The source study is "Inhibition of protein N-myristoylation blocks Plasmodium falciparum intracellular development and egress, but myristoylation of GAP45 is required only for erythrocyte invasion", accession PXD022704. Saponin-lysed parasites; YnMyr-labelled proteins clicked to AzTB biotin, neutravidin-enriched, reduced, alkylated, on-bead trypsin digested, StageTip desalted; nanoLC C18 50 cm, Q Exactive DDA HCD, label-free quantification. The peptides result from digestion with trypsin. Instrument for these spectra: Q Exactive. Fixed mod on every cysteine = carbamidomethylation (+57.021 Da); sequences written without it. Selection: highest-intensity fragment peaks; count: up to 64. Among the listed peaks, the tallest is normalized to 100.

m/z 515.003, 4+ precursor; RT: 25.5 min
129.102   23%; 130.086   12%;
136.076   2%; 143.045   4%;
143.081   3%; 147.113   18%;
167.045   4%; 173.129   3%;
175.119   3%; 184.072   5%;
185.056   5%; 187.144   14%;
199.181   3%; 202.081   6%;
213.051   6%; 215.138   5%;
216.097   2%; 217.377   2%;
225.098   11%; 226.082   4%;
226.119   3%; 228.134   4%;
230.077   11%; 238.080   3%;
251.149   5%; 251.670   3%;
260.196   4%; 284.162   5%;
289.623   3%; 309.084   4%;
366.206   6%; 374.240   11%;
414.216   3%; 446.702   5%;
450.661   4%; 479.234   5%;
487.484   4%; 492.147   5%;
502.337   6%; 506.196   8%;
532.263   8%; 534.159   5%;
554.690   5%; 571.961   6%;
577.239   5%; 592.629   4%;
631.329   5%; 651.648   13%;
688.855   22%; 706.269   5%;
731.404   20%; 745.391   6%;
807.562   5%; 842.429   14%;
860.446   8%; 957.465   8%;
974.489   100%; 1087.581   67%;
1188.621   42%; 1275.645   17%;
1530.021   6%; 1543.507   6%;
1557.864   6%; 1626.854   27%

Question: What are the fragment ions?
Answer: 147.113 = y1 +K, 260.196 = y2 +L, 374.240 = y3 +N, 502.337 = y4 +K, 251.670 = y4++, 731.404 = y6 +ND, 366.206 = y6++, 860.446 = y7 +E, 974.489 = y8 +N, 1087.581 = y9 +L, 1188.621 = y10 +T, 1275.645 = y11 +S, 688.855 = y12++ +T, 745.391 = y13++ +I, 1626.854 = y14 +H, 571.961 = y15+++ +S, 230.077 = b2 +ND, 129.102 = y1-H2O, 130.086 = y1-NH3, 842.429 = y7-H2O, 957.465 = y8-NH3, 479.234 = y8-NH3++, 213.051 = b2-NH3, 202.081 = a2, 187.144 = IT-CO internal, 215.138 = IT internal, 225.098 = SH internal, 228.134 = LN internal, 251.149 = HI internal

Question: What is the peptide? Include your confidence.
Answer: NDNSHITSTLNENDKNLK
Reliability: secure

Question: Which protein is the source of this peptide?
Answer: P-type Ca(2+) transporter (PF3D7_0106300, Q76NN8), residues 594 to 611.